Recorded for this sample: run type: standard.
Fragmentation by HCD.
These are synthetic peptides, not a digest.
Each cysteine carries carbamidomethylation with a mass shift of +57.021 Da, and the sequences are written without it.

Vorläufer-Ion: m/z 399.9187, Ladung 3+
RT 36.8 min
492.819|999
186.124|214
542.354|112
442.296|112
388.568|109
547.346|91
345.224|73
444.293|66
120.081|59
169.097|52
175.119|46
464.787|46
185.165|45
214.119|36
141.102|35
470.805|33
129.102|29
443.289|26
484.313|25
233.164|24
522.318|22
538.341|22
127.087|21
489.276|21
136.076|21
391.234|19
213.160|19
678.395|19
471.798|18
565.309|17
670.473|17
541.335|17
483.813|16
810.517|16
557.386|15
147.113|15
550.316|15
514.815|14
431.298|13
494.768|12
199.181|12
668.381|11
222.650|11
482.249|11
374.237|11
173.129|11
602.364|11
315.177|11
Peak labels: 175.119 -> y1, 345.224 -> y3, 444.293 -> y4, 222.650 -> y4^2, 442.296 -> y8^2, 492.819 -> y9^2, 542.354 -> y10^2, 214.119 -> b2, 483.813 -> y9-H2O^2, 186.124 -> a2, 185.165 -> int(LV-CO), 213.160 -> int(LV), 315.177 -> int(TGR)
Sequence: NVTGRLLVGLR
Certainty: almost certain, 99%
Modified residues: none
Chemical formula: C52H96N18O14
Calculated mass: 1196.7353 Da
Bonds covered: 6 of 10
Order not fixed by the main ion series: G4-L7, G9-L10